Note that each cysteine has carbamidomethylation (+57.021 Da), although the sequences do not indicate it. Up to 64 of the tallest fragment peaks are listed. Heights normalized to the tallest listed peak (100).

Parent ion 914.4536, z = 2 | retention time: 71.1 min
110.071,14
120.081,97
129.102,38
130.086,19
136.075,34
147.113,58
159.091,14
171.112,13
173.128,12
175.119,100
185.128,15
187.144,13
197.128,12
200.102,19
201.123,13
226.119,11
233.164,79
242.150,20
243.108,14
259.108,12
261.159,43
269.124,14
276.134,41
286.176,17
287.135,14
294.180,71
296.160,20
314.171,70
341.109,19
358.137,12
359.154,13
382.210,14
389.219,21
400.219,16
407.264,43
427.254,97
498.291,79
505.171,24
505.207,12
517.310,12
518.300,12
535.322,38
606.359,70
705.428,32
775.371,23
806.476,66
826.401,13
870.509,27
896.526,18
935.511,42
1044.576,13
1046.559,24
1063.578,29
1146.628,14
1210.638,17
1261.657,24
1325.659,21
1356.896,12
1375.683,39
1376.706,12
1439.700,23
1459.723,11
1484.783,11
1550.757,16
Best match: IFQNDM[Oxidation]QETVAQLFK [almost certain, 99%]
Modifications: oxidation on M6
Precursor error: +2.9 ppm
Protein: Multimerin-1 (MMRN1, Q13201)
Protein positions: 397-411
Observed mass: 1826.893 Da
Matched peaks: y1 at 147.113 | y2 at 294.180 | y3 at 407.264 | y4 at 535.322 | y5 at 606.359 | y6 at 705.428 | y7 at 806.476 | y8 at 935.511 | y9 at 1063.578 | b2 at 261.159 | b3 at 389.219 | y1-H2O at 129.102 | y1-NH3 at 130.086 | y4-H2O at 517.310 | y4-NH3 at 518.300 | y9-NH3 at 1046.559 | y12-CH4SO at 1375.683 | y13-H2O++ at 775.371 | a2 at 233.164 | int. VA at 171.112 | int. TV-CO at 173.128 | int. AQ at 200.102 | int. TV at 201.123 | int. QL at 242.150 | int. QN at 243.108 | int. FQ at 276.134 | int. QND at 358.137 | int. QET at 359.154 | int. TVAQ at 400.219 | int. QNDM[Oxidation] at 505.171 | F immonium at 120.081

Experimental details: This sample is of Homo sapiens origin. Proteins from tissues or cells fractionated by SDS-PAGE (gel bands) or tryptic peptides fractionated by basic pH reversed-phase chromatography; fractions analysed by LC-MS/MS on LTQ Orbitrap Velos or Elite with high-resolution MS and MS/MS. Experimental condition: clinical group: histologically normal; time: adult; material: platelets; extract: SDS-PAGE gel protein fractionation; method: gel fractionation, LTQ Orbitrap Elite; fraction: 18. The protease here was trypsin. Ions fragmented via HCD.